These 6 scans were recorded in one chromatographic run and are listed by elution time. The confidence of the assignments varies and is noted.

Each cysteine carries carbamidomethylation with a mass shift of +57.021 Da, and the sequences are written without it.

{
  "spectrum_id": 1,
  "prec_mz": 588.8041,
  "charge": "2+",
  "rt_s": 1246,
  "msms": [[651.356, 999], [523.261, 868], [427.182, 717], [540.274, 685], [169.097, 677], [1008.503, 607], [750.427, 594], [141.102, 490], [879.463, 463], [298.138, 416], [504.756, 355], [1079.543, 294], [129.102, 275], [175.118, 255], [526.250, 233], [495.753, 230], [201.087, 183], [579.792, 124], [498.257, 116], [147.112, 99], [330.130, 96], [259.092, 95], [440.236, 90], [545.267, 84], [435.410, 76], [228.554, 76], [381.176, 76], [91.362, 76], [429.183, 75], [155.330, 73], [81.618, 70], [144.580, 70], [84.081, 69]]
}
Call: PAEEVKGYQR
Conf.: 99%
Alternative assignments: none close
Formula: C51H81N15O17
Monoisotopic mass: 1175.5935 Da
Order taken from the database: G7-Q9
Fragment matches:
- 84.081: imm. K-NH3
- 141.102: a2
- 169.097: b2
- 175.118: y1
- 201.087: int. AE
- 259.092: int. EE
- 298.138: b3
- 330.130: int. AEE
- 427.182: b4
- 440.236: y7(2+)
- 495.753: y8-H2O(2+)
- 498.257: a5
- 504.756: y8(2+)
- 523.261: y4
- 526.250: b5
- 540.274: y9(2+)
- 579.792: parent-H2O(2+)
- 651.356: y5
- 750.427: y6
- 879.463: y7
- 1008.503: y8
- 1079.543: y9

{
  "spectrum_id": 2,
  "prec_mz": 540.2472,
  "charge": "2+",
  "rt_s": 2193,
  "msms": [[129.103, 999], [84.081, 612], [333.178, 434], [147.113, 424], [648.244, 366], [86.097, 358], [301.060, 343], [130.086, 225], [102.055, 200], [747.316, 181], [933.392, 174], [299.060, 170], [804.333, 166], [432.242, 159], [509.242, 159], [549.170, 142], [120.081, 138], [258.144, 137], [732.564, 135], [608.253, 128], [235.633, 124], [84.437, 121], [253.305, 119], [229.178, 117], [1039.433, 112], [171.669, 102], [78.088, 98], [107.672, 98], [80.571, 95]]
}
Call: MGS(-h2o)M(ox)GSVVGEK
Conf.: 40%
Alternative assignments: M(ox)GS(-h2o)MGSVVGEK (20%); M(ox)GSMGS(-h2o)VVGEK (20%)
Too few site-determining ions to place the modification firmly.
Fragment matches (best match):
- 84.081: imm. K-NH3
- 102.055: imm. E
- 129.103: y1-H2O
- 130.086: y1-NH3
- 147.113: y1
- 258.144: y2-H2O
- 333.178: y3
- 432.242: y4
- 549.170: b6
- 648.244: b7
- 747.316: b8
- 804.333: b9
- 933.392: b10

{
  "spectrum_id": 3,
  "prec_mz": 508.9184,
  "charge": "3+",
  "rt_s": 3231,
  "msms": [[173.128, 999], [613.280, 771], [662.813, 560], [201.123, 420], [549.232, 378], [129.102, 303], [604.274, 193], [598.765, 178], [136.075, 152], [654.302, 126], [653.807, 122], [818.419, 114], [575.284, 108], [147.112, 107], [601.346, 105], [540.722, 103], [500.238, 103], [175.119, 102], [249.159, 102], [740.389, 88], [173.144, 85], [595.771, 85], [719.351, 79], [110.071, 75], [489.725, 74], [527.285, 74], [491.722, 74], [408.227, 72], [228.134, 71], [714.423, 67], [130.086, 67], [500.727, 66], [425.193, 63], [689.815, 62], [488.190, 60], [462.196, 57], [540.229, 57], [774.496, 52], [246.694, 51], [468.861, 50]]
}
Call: SLVPEKMEAQVQK with a calcium ion in place of two protons (+37.947 Da); the site is not settled
Conf.: 40%
Alternative assignments: none close
Fragment matches:
- 129.102: y1-H2O
- 130.086: y1-NH3
- 147.112: y1
- 173.128: a2
- 201.123: b2
- 228.134: int. QV
- 491.722: y8-NH3(2+)
- 604.274: y10-H2O(2+)
- 613.280: y10(2+)
- 653.807: y11-H2O(2+)
- 654.302: y11-NH3(2+)
- 662.813: y11(2+)
- 689.815: b12(2+)
- 719.351: y12(2+)

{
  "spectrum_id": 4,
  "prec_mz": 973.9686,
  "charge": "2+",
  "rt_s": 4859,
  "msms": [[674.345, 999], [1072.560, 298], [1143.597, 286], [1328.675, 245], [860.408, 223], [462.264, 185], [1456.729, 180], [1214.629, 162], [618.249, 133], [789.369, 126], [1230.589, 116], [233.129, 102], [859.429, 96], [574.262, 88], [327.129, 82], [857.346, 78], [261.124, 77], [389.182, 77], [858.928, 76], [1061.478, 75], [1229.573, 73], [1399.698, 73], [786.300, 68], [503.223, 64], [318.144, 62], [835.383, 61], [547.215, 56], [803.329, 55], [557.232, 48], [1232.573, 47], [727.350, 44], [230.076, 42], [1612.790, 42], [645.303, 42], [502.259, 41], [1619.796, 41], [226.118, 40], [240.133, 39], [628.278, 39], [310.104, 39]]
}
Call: NDPYGANAAVIADPDTVSR with an M+1 precursor
Conf.: 99%
Alternative assignments: none close
Formula: C82H128N24O31
Monoisotopic mass: 1944.9177 Da
Order taken from the database: N1-D2, V10-I11, P14-D15, T16-R19
Fragment matches:
- 230.076: b2
- 233.129: int. PY-CO
- 261.124: int. PY
- 310.104: b3-NH3
- 318.144: int. PYG
- 327.129: b3
- 389.182: int. PYGA
- 462.264: y4
- 503.223: int. PYGAN
- 547.215: b5
- 574.262: int. PYGANA
- 618.249: b6
- 674.345: y6
- 786.300: b8-NH3
- 789.369: y7
- 803.329: b8
- 857.346: b9-NH3
- 858.928: y17(2+)
- 859.429: y17(2+) 13C
- 860.408: y8
- 1072.560: y10
- 1143.597: y11
- 1214.629: y12
- 1328.675: y13
- 1456.729: y15
- 1619.796: y16

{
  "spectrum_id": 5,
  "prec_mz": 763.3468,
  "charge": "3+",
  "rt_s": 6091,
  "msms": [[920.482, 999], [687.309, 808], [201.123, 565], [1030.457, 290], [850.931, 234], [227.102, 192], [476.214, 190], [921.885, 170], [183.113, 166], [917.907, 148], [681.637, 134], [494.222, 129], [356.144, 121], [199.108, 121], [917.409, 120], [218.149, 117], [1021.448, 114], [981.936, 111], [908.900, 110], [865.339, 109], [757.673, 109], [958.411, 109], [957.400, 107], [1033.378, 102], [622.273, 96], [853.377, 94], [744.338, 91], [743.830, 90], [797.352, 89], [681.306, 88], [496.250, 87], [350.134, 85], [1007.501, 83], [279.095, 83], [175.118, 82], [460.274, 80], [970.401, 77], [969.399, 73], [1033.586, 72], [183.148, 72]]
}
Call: EVPEEFAPGISKEDFDEIAK, carrying a calcium ion in place of two protons (+37.947 Da) at an undetermined site
Conf.: 40%
Alternative assignments: none close
Fragment matches:
- 201.123: a2
- 218.149: y2
- 356.144: int. PEE
- 460.274: y4
- 687.309: y18(3+)
- 743.830: y13(2+)
- 744.338: y13(2+) 13C
- 757.673: parent-NH3(3+)
- 908.900: y16-NH3(2+)
- 917.409: y16(2+)
- 917.907: y16(2+) 13C
- 970.401: b17-H2O(2+)
- 981.936: y17(2+)
- 1021.448: y18-H2O(2+)
- 1030.457: y18(2+)

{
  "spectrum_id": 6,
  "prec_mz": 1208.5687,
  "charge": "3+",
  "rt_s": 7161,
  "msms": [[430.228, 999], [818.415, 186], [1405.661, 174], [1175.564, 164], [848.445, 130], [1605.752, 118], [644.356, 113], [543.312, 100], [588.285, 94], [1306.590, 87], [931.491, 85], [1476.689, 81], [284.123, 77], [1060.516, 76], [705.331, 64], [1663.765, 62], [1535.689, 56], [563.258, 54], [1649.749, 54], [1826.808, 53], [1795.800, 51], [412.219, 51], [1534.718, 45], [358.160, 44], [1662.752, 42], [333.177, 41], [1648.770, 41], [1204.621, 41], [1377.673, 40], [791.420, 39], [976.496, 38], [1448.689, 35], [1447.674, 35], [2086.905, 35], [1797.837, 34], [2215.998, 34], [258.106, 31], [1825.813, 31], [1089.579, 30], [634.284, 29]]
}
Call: SGRFDAAIIEDMVAEGYFNSNEDLQGFTIPDAK with an M+3 precursor
Conf.: 95%
Alternative assignments: none close
Formula: C159H238N40O55S
Monoisotopic mass: 3619.6777 Da
Order taken from the database: S1-D5, N21-E22, D31-K33
Fragment matches:
- 258.106: int. DAA
- 284.123: int. PDA
- 333.177: y3
- 358.160: int. IED
- 412.219: y4-H2O
- 430.228: y4
- 543.312: y5
- 563.258: b5
- 588.285: b11(2+)
- 634.284: b6
- 644.356: y6
- 705.331: b7
- 791.420: y7
- 818.415: b8
- 848.445: y8
- 931.491: b9
- 976.496: y9
- 1060.516: b10
- 1089.579: y10
- 1175.564: b11
- 1204.621: y11
- 1306.590: b12
- 1377.673: a13
- 1405.661: b13
- 1447.674: y13
- 1448.689: y13 13C
- 1476.689: b14
- 1534.718: y14
- 1605.752: b15
- 1648.770: y15
- 1662.752: b16
- 1663.765: b16 13C
- 1797.837: a17
- 1825.813: b17
- 1826.808: b17 13C
- 2086.905: b19
- 2215.998: y20

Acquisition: The sample was prepared from Bacillus atrophaeus ATCC 9372. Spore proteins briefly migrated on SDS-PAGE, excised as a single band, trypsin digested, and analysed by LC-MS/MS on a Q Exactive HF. Enzyme: trypsin. The peptides were measured on Q Exactive HF.